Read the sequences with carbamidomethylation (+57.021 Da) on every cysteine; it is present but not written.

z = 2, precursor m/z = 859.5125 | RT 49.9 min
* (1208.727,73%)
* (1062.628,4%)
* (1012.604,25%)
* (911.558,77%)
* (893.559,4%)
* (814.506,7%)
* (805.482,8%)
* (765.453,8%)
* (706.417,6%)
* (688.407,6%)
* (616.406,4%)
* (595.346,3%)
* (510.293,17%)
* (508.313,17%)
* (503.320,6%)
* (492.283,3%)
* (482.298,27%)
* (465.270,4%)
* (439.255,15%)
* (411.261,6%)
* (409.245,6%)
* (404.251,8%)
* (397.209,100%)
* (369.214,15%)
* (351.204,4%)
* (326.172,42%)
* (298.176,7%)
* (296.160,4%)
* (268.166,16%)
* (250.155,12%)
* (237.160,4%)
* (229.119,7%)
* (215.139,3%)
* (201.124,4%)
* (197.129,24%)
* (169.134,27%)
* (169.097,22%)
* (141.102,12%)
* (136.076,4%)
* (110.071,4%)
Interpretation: APVEIPVTPPTLVSGLK (near certain, 99%)
Calculated monoisotopic mass: 1717.0026 Da; Backbone bonds with an ion: 10 of 16; Source protein: Titin (TTN, Q8WZ42); Species: Homo sapiens; Residues whose order the peaks leave open: A1-P2, P6-V7, P10-T11, S14-K17
Ion assignments:
* (1208.727,73%) = y12
* (1062.628,4%) = n/a
* (1012.604,25%) = y10
* (911.558,77%) = y9
* (893.559,4%) = n/a
* (814.506,7%) = y8
* (805.482,8%) = n/a
* (765.453,8%) = n/a
* (706.417,6%) = b7
* (688.407,6%) = b7-H2O
* (616.406,4%) = y6
* (595.346,3%) = internal-PPTLVS
* (510.293,17%) = b5
* (508.313,17%) = internal-PPTLV
* (503.320,6%) = y5
* (492.283,3%) = b5-H2O
* (482.298,27%) = a5
* (465.270,4%) = n/a
* (439.255,15%) = internal-PVEI
* (411.261,6%) = internal-IPVT
* (409.245,6%) = internal-PPTL
* (404.251,8%) = y4
* (397.209,100%) = b4
* (369.214,15%) = a4
* (351.204,4%) = n/a
* (326.172,42%) = internal-PVE
* (298.176,7%) = internal-PVT
* (296.160,4%) = internal-TPP
* (268.166,16%) = b3
* (250.155,12%) = b3-H2O
* (237.160,4%) = n/a
* (229.119,7%) = internal-VE
* (215.139,3%) = internal-TL
* (201.124,4%) = internal-VT
* (197.129,24%) = internal-PV
* (169.134,27%) = internal-PV-CO
* (169.097,22%) = b2
* (141.102,12%) = a2
* (136.076,4%) = n/a
* (110.071,4%) = n/a

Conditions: Derived from Homo sapiens. Sample details: clinical group: histologically normal; time: adult; material: esophagus; extract: basic reversed-phase peptide fractionation; method: basic reversed-phase fractionation, LTQ Orbitrap Velos; fraction: 01. Fragmentation | HCD.